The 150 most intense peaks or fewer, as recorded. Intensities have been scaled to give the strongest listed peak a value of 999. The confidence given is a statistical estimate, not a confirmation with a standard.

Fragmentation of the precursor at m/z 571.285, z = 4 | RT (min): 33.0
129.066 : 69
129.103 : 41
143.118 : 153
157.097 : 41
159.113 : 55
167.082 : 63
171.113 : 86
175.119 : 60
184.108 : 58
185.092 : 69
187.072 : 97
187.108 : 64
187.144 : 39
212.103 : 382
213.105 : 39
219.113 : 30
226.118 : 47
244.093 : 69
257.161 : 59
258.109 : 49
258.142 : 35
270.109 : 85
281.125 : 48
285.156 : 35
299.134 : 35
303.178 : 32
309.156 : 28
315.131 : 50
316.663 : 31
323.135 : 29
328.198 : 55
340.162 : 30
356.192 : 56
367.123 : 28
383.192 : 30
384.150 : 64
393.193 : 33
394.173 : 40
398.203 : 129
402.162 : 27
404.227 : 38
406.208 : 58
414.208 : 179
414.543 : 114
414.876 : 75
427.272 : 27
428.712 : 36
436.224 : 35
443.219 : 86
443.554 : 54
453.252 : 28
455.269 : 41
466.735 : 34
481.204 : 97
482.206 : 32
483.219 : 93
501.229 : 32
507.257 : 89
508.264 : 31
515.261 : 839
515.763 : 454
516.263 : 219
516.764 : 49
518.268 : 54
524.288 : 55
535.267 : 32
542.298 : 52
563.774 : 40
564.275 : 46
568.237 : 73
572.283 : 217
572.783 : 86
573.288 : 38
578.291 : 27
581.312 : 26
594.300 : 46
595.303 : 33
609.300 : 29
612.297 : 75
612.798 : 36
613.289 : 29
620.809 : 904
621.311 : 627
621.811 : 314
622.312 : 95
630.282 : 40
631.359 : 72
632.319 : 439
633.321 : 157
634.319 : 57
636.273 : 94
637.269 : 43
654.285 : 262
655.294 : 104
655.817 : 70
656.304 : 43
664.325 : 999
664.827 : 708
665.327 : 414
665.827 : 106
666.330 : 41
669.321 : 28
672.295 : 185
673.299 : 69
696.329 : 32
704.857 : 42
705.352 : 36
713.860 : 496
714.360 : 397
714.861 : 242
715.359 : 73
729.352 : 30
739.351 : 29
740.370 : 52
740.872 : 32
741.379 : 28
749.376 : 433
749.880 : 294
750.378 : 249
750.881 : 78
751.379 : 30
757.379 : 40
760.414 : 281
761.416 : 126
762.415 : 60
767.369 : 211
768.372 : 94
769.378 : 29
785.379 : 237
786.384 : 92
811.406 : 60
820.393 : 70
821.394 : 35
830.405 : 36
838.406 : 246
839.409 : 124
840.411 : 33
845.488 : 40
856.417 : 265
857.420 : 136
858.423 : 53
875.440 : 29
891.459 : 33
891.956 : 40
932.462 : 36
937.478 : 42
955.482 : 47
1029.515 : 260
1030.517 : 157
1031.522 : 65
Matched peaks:
129.066	b2
129.103	int VG-CO
143.118	int GL-CO
157.097	int VG
159.113	int SV-CO
167.082	int SP-H2O
171.113	int GL
175.119	y1
184.108	int PN-CO
185.092	int SP
187.072	int GE
187.108	int SV
212.103	int PN
213.105	int PN 13C
244.093	int GEG
258.109	b3
270.109	int PGD
281.125	int SPN-H2O
285.156	int GGGL
299.134	int SPN
303.178	y2
309.156	int PNP
315.131	b4
316.663	y5++
384.150	b5-H2O
398.203	int VSPN
402.162	b5
404.227	y3
414.208	y11+++
414.543	y11+++ 13C
414.876	y11+++ 13C2
443.219	y12+++
443.554	y12+++ 13C
466.735	y8++
481.204	int PNPGD
482.206	int PNPGD 13C
483.219	b6-H2O
501.229	b6
515.261	y9++
515.763	y9++ 13C
516.263	y9++ 13C2
516.764	y9++ 13C3
535.267	y4
563.774	y10-NH3++
564.275	y10-NH3++ 13C
609.300	int PNPGDK
612.297	y11-NH3++
612.798	y11-NH3++ 13C
620.809	y11++
621.311	y11++ 13C
621.811	y11++ 13C2
622.312	y11++ 13C3
632.319	y5
633.321	y5 13C
634.319	y5 13C2
654.285	b9-H2O
655.817	y12-NH3++
664.325	y12++
664.827	y12++ 13C
665.327	y12++ 13C2
665.827	y12++ 13C3
672.295	b9
673.299	b9 13C
704.857	y13-H2O++
713.860	y13++
714.360	y13++ 13C
714.861	y13++ 13C2
715.359	y13++ 13C3
740.370	y14-H2O++
740.872	y14-H2O++ 13C
741.379	y14-H2O++ 13C2
749.376	y14++
749.880	y14++ 13C
750.378	y14++ 13C2
750.881	y14++ 13C3
760.414	y6
761.416	y6 13C
762.415	y6 13C2
767.369	b10-H2O
768.372	b10-H2O 13C
769.378	b10-H2O 13C2
785.379	b10
786.384	b10 13C
838.406	b11-H2O
839.409	b11-H2O 13C
840.411	b11-H2O 13C2
856.417	b11
857.420	b11 13C
858.423	b11 13C2
875.440	y7
891.459	y18++
891.956	y18++ 13C
932.462	y8
937.478	b12-H2O
955.482	b12
1029.515	y9
1030.517	y9 13C
1031.522	y9 13C2
Plausible peptides:
#1 AGEGSVGGGLAVSPNPGDKPMTQR: 0.99
Mods: none | Molecular formula: C94H156N30O34S | Monoisotopic mass: 2281.1121 Da | Share of listed intensity explained: 86% | Backbone bonds with an ion: 19 of 23 | Taxon: Homo sapiens | Measured neutral mass: 2281.111 Da | Residues whose order the peaks leave open: A1-G2, P14-N15

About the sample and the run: Sample from Homo sapiens. Digestion was done with trypsin. Fragmentation type: HCD.